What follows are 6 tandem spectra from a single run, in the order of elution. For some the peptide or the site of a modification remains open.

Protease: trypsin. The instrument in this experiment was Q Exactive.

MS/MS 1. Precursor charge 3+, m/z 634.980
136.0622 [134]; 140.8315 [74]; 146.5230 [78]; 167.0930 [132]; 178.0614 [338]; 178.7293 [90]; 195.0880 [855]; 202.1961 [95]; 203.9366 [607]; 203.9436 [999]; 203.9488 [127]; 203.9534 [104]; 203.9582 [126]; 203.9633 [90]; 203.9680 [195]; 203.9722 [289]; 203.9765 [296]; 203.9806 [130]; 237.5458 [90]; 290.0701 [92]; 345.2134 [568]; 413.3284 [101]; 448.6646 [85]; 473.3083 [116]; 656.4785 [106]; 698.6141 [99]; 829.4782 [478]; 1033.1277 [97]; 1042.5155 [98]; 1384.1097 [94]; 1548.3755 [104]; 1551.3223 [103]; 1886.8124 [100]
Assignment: GHSASASM(+15.99)ETVEQVKPTK (60%); alternatively another sequence or form (40%)
Ion assignments:
136.0622 [134] [none]; 140.8315 [74] [none]; 146.5230 [78] [none]; 167.0930 [132] [a2]; 178.0614 [338] [none]; 178.7293 [90] [none]; 195.0880 [855] [b2]; 202.1961 [95] [none]; 203.9366 [607] [none]; 203.9436 [999] [none]; 203.9488 [127] [none]; 203.9534 [104] [none]; 203.9582 [126] [none]; 203.9633 [90] [none]; 203.9680 [195] [none]; 203.9722 [289] [none]; 203.9765 [296] [none]; 203.9806 [130] [none]; 237.5458 [90] [none]; 290.0701 [92] [none]; 345.2134 [568] [y3]; 413.3284 [101] [none]; 448.6646 [85] [none]; 473.3083 [116] [y4]; 656.4785 [106] [none]; 698.6141 [99] [none]; 829.4782 [478] [y7]; 1033.1277 [97] [none]; 1042.5155 [98] [none]; 1384.1097 [94] [none]; 1548.3755 [104] [none]; 1551.3223 [103] [none]; 1886.8124 [100] [none]

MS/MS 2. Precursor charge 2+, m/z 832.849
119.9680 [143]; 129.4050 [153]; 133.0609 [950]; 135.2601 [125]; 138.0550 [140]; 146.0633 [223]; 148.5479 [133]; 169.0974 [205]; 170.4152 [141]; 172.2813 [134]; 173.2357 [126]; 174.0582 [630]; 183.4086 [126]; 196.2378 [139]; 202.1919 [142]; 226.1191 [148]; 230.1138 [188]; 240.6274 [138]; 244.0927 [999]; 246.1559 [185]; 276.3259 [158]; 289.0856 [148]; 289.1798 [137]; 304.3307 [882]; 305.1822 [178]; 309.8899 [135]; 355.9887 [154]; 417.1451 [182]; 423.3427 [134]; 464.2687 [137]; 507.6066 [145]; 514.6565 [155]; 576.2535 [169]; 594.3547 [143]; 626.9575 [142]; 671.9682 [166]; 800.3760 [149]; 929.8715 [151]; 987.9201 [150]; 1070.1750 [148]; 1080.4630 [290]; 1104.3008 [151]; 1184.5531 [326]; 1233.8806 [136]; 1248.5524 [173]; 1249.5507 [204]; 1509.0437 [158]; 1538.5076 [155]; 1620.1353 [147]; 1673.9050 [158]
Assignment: (+42.01)-MDQPAGEQEQGM(+15.99)GTK (90%)
Molecular formula: C65H105N19O28S2; Residues the ladder does not order: G6-M12, G13-K15
Ion assignments:
119.9680 [143] [none]; 129.4050 [153] [none]; 133.0609 [950] [none]; 135.2601 [125] [none]; 138.0550 [140] [none]; 146.0633 [223] [a1]; 148.5479 [133] [none]; 169.0974 [205] [none]; 170.4152 [141] [none]; 172.2813 [134] [none]; 173.2357 [126] [none]; 174.0582 [630] [b1]; 183.4086 [126] [none]; 196.2378 [139] [none]; 202.1919 [142] [none]; 226.1191 [148] [none]; 230.1138 [188] [none]; 240.6274 [138] [none]; 244.0927 [999] [none]; 246.1559 [185] [none]; 276.3259 [158] [none]; 289.0856 [148] [b2]; 289.1798 [137] [none]; 304.3307 [882] [none]; 305.1822 [178] [y3]; 309.8899 [135] [none]; 355.9887 [154] [none]; 417.1451 [182] [b3]; 423.3427 [134] [none]; 464.2687 [137] [none]; 507.6066 [145] [none]; 514.6565 [155] [none]; 576.2535 [169] [y11^2+]; 594.3547 [143] [none]; 626.9575 [142] [none]; 671.9682 [166] [none]; 800.3760 [149] [none]; 929.8715 [151] [none]; 987.9201 [150] [none]; 1070.1750 [148] [none]; 1080.4630 [290] [y10]; 1104.3008 [151] [none]; 1184.5531 [326] [y12-CH4SO]; 1233.8806 [136] [none]; 1248.5524 [173] [y12]; 1249.5507 [204] [y12 isotope]; 1509.0437 [158] [none]; 1538.5076 [155] [none]; 1620.1353 [147] [none]; 1673.9050 [158] [none]

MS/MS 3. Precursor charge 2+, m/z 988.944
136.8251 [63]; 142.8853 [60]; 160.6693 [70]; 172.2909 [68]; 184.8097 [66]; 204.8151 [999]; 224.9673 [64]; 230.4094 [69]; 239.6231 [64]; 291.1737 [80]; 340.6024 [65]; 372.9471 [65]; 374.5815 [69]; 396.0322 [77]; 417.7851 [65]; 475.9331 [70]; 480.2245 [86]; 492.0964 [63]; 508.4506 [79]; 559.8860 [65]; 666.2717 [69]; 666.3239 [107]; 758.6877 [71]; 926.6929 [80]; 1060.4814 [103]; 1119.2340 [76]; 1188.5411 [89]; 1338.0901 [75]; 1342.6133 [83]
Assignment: ELEAQAM(+15.99)QHEQSVSSMR (90%)
Molecular formula: C78H129N25O31S2; Residues the ladder does not order: E1-M7, H9-Q11, S12-V13, S14-R17
Ion assignments:
136.8251 [63] [none]; 142.8853 [60] [none]; 160.6693 [70] [none]; 172.2909 [68] [none]; 184.8097 [66] [none]; 204.8151 [999] [none]; 224.9673 [64] [none]; 230.4094 [69] [none]; 239.6231 [64] [none]; 291.1737 [80] [none]; 340.6024 [65] [none]; 372.9471 [65] [none]; 374.5815 [69] [none]; 396.0322 [77] [none]; 417.7851 [65] [none]; 475.9331 [70] [none]; 480.2245 [86] [y4]; 492.0964 [63] [none]; 508.4506 [79] [none]; 559.8860 [65] [none]; 666.2717 [69] [none]; 666.3239 [107] [y6]; 758.6877 [71] [none]; 926.6929 [80] [none]; 1060.4814 [103] [y9]; 1119.2340 [76] [none]; 1188.5411 [89] [y10]; 1338.0901 [75] [none]; 1342.6133 [83] [y12-CH4SO]

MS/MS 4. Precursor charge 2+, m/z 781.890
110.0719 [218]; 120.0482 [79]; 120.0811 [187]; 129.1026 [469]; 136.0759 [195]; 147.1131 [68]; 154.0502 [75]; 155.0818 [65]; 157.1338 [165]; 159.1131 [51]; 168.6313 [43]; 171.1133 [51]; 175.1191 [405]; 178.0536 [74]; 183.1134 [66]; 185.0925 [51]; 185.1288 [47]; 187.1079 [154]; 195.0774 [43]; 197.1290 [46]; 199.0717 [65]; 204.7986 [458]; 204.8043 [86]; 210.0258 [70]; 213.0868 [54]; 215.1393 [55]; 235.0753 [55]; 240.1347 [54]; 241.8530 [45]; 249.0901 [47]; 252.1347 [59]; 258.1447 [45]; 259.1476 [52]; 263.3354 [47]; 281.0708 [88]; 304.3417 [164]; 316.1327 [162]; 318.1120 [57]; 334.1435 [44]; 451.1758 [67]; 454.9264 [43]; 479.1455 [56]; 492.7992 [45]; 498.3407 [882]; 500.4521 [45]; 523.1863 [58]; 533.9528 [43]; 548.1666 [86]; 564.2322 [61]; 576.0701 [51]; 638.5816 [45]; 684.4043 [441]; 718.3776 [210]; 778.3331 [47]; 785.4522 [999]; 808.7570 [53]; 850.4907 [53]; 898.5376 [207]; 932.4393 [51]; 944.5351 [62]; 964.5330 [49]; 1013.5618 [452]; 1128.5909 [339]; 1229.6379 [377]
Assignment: VSM(+15.99)TDDITGEPLIR (99%)
Molecular formula: C65H111N17O25S; Residues the ladder does not order: V1-S2, G9-E10, P11-I13
Ion assignments:
110.0719 [218] [none]; 120.0482 [79] [none]; 120.0811 [187] [none]; 129.1026 [469] [none]; 136.0759 [195] [none]; 147.1131 [68] [none]; 154.0502 [75] [none]; 155.0818 [65] [none]; 157.1338 [165] [none]; 159.1131 [51] [a2]; 168.6313 [43] [none]; 171.1133 [51] [none]; 175.1191 [405] [y1]; 178.0536 [74] [none]; 183.1134 [66] [none]; 185.0925 [51] [none]; 185.1288 [47] [none]; 187.1079 [154] [b2]; 195.0774 [43] [none]; 197.1290 [46] [int(IT-H2O)]; 199.0717 [65] [none]; 204.7986 [458] [none]; 204.8043 [86] [none]; 210.0258 [70] [none]; 213.0868 [54] [none]; 215.1393 [55] [int(IT)]; 235.0753 [55] [int(SM(+15.99))]; 240.1347 [54] [none]; 241.8530 [45] [none]; 249.0901 [47] [int(M(+15.99)T)]; 252.1347 [59] [none]; 258.1447 [45] [none]; 259.1476 [52] [none]; 263.3354 [47] [none]; 281.0708 [88] [none]; 304.3417 [164] [none]; 316.1327 [162] [b3-H2O]; 318.1120 [57] [none]; 334.1435 [44] [b3]; 451.1758 [67] [none]; 454.9264 [43] [none]; 479.1455 [56] [int(M(+15.99)TDD)]; 492.7992 [45] [none]; 498.3407 [882] [y4]; 500.4521 [45] [none]; 523.1863 [58] [none]; 533.9528 [43] [none]; 548.1666 [86] [none]; 564.2322 [61] [none]; 576.0701 [51] [none]; 638.5816 [45] [none]; 684.4043 [441] [y6]; 718.3776 [210] [none]; 778.3331 [47] [b7]; 785.4522 [999] [y7]; 808.7570 [53] [none]; 850.4907 [53] [none]; 898.5376 [207] [y8]; 932.4393 [51] [none]; 944.5351 [62] [none]; 964.5330 [49] [none]; 1013.5618 [452] [y9]; 1128.5909 [339] [y10]; 1229.6379 [377] [y11]

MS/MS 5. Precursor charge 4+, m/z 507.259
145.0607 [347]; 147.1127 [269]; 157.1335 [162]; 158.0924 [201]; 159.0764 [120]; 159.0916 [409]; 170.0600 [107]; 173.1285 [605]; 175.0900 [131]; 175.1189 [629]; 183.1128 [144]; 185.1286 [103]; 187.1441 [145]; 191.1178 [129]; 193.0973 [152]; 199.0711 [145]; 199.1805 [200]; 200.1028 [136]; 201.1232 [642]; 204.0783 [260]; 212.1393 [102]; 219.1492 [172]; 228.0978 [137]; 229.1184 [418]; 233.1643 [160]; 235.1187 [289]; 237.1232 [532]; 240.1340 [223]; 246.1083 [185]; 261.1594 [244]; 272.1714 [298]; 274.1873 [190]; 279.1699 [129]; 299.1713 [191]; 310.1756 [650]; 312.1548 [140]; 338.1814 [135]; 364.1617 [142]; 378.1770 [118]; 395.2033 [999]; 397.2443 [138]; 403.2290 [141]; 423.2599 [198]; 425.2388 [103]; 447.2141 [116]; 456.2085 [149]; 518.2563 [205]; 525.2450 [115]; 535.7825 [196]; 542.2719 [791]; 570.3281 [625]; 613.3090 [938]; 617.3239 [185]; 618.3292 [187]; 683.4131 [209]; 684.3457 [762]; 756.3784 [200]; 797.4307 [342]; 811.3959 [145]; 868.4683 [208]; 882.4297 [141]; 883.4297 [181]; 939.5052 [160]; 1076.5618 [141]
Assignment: SGTVEPHELHAALAAFGYR (99%)
Molecular formula: C91H136N26O27; Residues the ladder does not order: S1-G2, V4-L9
Ion assignments:
145.0607 [347] [b2]; 147.1127 [269] [none]; 157.1335 [162] [none]; 158.0924 [201] [y1-NH3]; 159.0764 [120] [none]; 159.0916 [409] [none]; 170.0600 [107] [none]; 173.1285 [605] [none]; 175.0900 [131] [none]; 175.1189 [629] [y1]; 183.1128 [144] [none]; 185.1286 [103] [none]; 187.1441 [145] [none]; 191.1178 [129] [none]; 193.0973 [152] [none]; 199.0711 [145] [none]; 199.1805 [200] [none]; 200.1028 [136] [none]; 201.1232 [642] [none]; 204.0783 [260] [none]; 212.1393 [102] [none]; 219.1492 [172] [none]; 228.0978 [137] [b3-H2O]; 229.1184 [418] [none]; 233.1643 [160] [none]; 235.1187 [289] [none]; 237.1232 [532] [none]; 240.1340 [223] [none]; 246.1083 [185] [b3]; 261.1594 [244] [none]; 272.1714 [298] [none]; 274.1873 [190] [none]; 279.1699 [129] [none]; 299.1713 [191] [none]; 310.1756 [650] [none]; 312.1548 [140] [none]; 338.1814 [135] [y2]; 364.1617 [142] [int(EPH)]; 378.1770 [118] [y3-NH3]; 395.2033 [999] [y3]; 397.2443 [138] [none]; 403.2290 [141] [none]; 423.2599 [198] [none]; 425.2388 [103] [none]; 447.2141 [116] [none]; 456.2085 [149] [b5-H2O]; 518.2563 [205] [none]; 525.2450 [115] [y4-NH3]; 535.7825 [196] [none]; 542.2719 [791] [y4]; 570.3281 [625] [none]; 613.3090 [938] [y5]; 617.3239 [185] [none]; 618.3292 [187] [none]; 683.4131 [209] [none]; 684.3457 [762] [y6]; 756.3784 [200] [none]; 797.4307 [342] [y7]; 811.3959 [145] [none]; 868.4683 [208] [y8]; 882.4297 [141] [none]; 883.4297 [181] [none]; 939.5052 [160] [y9]; 1076.5618 [141] [y10]

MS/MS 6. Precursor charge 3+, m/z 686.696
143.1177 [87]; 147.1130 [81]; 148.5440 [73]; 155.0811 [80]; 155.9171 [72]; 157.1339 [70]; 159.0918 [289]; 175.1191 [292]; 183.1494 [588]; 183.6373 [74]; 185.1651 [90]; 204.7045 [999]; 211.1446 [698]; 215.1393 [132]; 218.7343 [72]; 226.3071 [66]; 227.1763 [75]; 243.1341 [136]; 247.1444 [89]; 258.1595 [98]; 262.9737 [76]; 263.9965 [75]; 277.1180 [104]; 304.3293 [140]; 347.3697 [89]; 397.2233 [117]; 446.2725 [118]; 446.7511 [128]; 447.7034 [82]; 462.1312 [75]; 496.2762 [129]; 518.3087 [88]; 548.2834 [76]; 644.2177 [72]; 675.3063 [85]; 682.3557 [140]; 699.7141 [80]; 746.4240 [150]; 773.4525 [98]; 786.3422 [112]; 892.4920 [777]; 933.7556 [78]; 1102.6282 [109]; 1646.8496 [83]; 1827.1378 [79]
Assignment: WVGDEQAVAPLPLWYSVK (90%)
Molecular formula: C99H144N22O26; Residues the ladder does not order: W1-A7, V8-A9, P10-L11, P12-L13, Y15-V17
Ion assignments:
143.1177 [87] [none]; 147.1130 [81] [y1]; 148.5440 [73] [none]; 155.0811 [80] [none]; 155.9171 [72] [none]; 157.1339 [70] [none]; 159.0918 [289] [imm(W)]; 175.1191 [292] [none]; 183.1494 [588] [none]; 183.6373 [74] [none]; 185.1651 [90] [none]; 204.7045 [999] [none]; 211.1446 [698] [none]; 215.1393 [132] [none]; 218.7343 [72] [none]; 226.3071 [66] [none]; 227.1763 [75] [none]; 243.1341 [136] [none]; 247.1444 [89] [none]; 258.1595 [98] [a2]; 262.9737 [76] [none]; 263.9965 [75] [none]; 277.1180 [104] [none]; 304.3293 [140] [none]; 347.3697 [89] [none]; 397.2233 [117] [int(PLW)]; 446.2725 [118] [none]; 446.7511 [128] [y7^2+]; 447.7034 [82] [none]; 462.1312 [75] [none]; 496.2762 [129] [y4]; 518.3087 [88] [none]; 548.2834 [76] [none]; 644.2177 [72] [none]; 675.3063 [85] [none]; 682.3557 [140] [y5]; 699.7141 [80] [none]; 746.4240 [150] [none]; 773.4525 [98] [none]; 786.3422 [112] [b7]; 892.4920 [777] [y7]; 933.7556 [78] [none]; 1102.6282 [109] [y9]; 1646.8496 [83] [none]; 1827.1378 [79] [none]